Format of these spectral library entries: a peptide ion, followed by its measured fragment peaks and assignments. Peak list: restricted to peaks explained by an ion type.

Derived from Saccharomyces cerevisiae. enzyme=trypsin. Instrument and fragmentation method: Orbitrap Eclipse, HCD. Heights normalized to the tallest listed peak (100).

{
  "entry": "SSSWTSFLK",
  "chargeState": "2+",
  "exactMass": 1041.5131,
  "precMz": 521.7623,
  "msms": [[157.060, 13, "b2-H2O"], [159.091, 26, "W immonium"], [175.070, 19, "b2"], [244.091, 21, "b3-H2O"], [246.124, 14, "SW-CO internal"], [260.196, 29, "y2"], [274.117, 9, "SW internal"], [425.724, 26, "y7-H2O++"], [494.296, 22, "y4"], [595.343, 77, "y5"], [781.422, 60, "y6"], [868.454, 100, "y7"]]
}
Confidence: confident, 99%

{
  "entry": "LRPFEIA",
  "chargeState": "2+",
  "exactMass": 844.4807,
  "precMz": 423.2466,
  "msms": [[203.138, 5, "y2"], [217.132, 2, "PF-CO internal"], [245.128, 2, "PF internal"], [253.165, 14, "b2-NH3"], [270.192, 8, "b2"], [322.181, 5, "b5++"], [374.169, 5, "PFE internal"], [486.319, 3, "a4"], [514.312, 12, "b4"], [530.268, 2, "RPFE internal"], [615.360, 28, "a5"], [643.355, 100, "b5"], [728.445, 9, "a6"], [756.437, 9, "b6"]]
}
Confidence: fairly confident, 90%

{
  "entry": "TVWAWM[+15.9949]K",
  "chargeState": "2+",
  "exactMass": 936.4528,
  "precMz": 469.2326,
  "msms": [[159.091, 20, "W immonium"], [173.128, 100, "a2"], [201.122, 17, "b2"], [294.147, 13, "y2"], [416.229, 12, "y3-CH4SO"], [480.227, 15, "y3"], [551.266, 20, "y4"], [673.341, 34, "y5-CH4SO"], [737.341, 40, "y5"]]
}
Confidence: confident, 98%